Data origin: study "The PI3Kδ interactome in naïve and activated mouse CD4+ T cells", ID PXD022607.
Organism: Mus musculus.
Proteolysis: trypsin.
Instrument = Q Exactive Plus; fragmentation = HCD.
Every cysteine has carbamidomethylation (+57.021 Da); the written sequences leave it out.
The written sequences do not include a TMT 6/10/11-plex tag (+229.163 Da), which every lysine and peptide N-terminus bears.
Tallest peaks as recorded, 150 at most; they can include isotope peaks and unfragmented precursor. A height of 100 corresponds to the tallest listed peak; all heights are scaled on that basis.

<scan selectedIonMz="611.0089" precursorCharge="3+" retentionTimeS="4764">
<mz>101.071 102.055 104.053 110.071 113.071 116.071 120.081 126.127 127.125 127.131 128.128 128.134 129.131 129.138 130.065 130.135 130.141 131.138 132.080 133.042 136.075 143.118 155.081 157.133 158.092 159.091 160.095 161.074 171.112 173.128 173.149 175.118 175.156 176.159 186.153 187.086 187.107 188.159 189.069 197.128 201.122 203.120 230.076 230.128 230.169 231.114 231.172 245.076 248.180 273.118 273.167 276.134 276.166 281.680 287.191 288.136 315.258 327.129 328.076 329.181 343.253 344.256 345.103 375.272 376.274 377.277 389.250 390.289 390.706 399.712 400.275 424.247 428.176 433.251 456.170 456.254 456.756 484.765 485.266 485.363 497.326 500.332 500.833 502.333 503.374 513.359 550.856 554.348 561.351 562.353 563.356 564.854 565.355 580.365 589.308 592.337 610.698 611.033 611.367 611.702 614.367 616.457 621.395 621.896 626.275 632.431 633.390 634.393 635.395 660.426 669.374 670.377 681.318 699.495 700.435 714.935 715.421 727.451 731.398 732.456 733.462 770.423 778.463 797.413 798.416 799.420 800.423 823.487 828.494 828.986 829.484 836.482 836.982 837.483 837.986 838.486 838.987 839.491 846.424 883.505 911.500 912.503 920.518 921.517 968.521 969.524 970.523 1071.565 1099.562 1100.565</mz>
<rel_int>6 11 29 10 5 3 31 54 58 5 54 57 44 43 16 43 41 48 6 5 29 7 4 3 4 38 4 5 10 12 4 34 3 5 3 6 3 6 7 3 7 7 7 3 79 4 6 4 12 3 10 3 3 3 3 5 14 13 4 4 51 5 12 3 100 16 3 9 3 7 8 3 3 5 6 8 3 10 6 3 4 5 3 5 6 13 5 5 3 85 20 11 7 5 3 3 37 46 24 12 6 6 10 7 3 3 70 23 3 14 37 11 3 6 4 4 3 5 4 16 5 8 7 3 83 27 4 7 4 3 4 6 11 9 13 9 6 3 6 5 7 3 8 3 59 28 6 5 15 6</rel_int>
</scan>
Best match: LPGGN(deam)EIGMVAWK
Confidence: 99%
PTMs: deamidation on N5 | Calculated monoisotopic mass: 1830.0115 Da | Precursor mass error: -3.6 ppm | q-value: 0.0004 | Observed mass: 1830.005 Da | Residues whose order the peaks leave open: P2-G3
Annotated peaks: 376.274 is y1, 562.353 is y2, 798.416 is b6, 230.169 is cleaved tag, 633.390 is y3, 968.521 is b8, 127.125 is reporter ion, 128.134 is reporter ion, 126.127 is reporter ion, 128.128 is reporter ion, 343.253 is b1, 131.138 is reporter ion, 129.131 is reporter ion, 130.135 is reporter ion, 129.138 is reporter ion, 130.141 is reporter ion, 159.091 is imm(W), 669.374 is b5, 104.053 is imm(M), 969.524 is b8+i, 799.420 is b6+i, 634.393 is y3+i, 563.356 is y2+i, 732.456 is y4, 377.277 is y1+i, 1099.562 is b9, 315.258 is a1, 327.129 is internal-PGGN(deam), 102.055 is imm(E), 670.377 is b5+i, 273.167 is y2-NH3^2, 171.112 is internal-IG, 920.518 is y6, 770.423 is a6, 911.500 is b7, 189.069 is internal-GM, 203.120 is internal-MV-CO, 230.076 is internal-GGN(deam), 143.118 is internal-IG-CO, 1100.565 is b9+i, 456.170 is internal-PGGN(deam)E, 970.523 is b8+2i, 231.172 is cleaved tag+i, 1071.565 is a9, 733.462 is y4+i, 161.074 is internal-GM-CO, 554.348 is b4, 344.256 is b1+i, 883.505 is a7, 288.136 is internal-GMV, 127.131 is reporter ion, 800.423 is b6+2i, 497.326 is b3, 160.095 is imm(W)+i, 245.076 is internal-N(deam)E, 155.081 is internal-PG, 231.114 is internal-MV, 635.395 is y3+2i, 281.680 is y2^2, 921.517 is y6+i, 912.503 is b7+i